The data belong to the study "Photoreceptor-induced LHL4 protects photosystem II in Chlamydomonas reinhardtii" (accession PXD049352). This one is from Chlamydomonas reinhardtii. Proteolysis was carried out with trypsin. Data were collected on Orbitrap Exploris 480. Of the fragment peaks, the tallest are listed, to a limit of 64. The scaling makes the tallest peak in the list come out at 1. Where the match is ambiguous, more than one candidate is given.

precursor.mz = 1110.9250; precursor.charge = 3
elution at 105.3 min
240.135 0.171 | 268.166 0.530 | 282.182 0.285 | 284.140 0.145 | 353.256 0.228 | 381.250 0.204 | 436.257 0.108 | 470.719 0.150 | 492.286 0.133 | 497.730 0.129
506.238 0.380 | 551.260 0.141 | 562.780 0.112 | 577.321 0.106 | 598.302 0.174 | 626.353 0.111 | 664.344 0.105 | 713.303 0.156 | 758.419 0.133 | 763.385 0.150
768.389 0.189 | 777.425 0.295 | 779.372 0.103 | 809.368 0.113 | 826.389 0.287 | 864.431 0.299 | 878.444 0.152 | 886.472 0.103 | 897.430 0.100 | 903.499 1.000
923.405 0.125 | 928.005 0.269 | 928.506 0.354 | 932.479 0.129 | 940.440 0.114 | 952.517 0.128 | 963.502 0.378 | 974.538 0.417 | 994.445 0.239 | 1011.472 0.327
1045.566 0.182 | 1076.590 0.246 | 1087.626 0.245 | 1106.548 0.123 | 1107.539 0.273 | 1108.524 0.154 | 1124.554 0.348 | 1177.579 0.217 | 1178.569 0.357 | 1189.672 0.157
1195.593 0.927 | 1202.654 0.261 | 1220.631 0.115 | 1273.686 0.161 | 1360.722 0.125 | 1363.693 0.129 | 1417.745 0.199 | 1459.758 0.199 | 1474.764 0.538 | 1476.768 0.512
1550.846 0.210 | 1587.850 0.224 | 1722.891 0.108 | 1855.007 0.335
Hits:
1. QHSQTMINALAPALPGLIGGSADLAPSNLTLMK 99%
Modified residues: none; Elemental formula: C145H244N40O45S2; Mass error: +1.7 ppm; Matched intensity: 74%; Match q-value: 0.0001; Protein match: transketolase (CHLRE_02g080200v5, A8IAN1); Protein positions: 410-442; Observed mass: 3329.753 Da
Peak annotations: 240.135 int(APA); 268.166 int(LPG); 282.182 int(LAP); 381.250 int(LPGL); 436.257 int(PALPG); 470.719 b_8++; 492.286 y_4; 497.730 b_9-NH3++; 506.238 b_9++; 562.780 b_10++; 598.302 b_11++; 626.353 int(PSNLTL); 713.303 b_6; 809.368 b_7-NH3; 826.389 b_7; 886.472 y_8-NH3; 903.499 y_8; 923.405 b_8-NH3; 928.005 y_19++; 928.506 y_19++ M+1; 940.440 b_8; 974.538 y_9; 994.445 b_9-NH3; 1011.472 b_9; 1087.626 y_10; 1106.548 b_10-H2O; 1107.539 b_10-NH3; 1124.554 b_10; 1177.579 b_11-H2O; 1178.569 b_11-NH3; 1195.593 b_11; 1202.654 y_11; 1273.686 y_12; 1360.722 y_13; 1363.693 b_13; 1417.745 y_14; 1459.758 b_14-NH3; 1474.764 y_15; 1476.768 b_14; 1587.850 y_16; 1855.007 y_19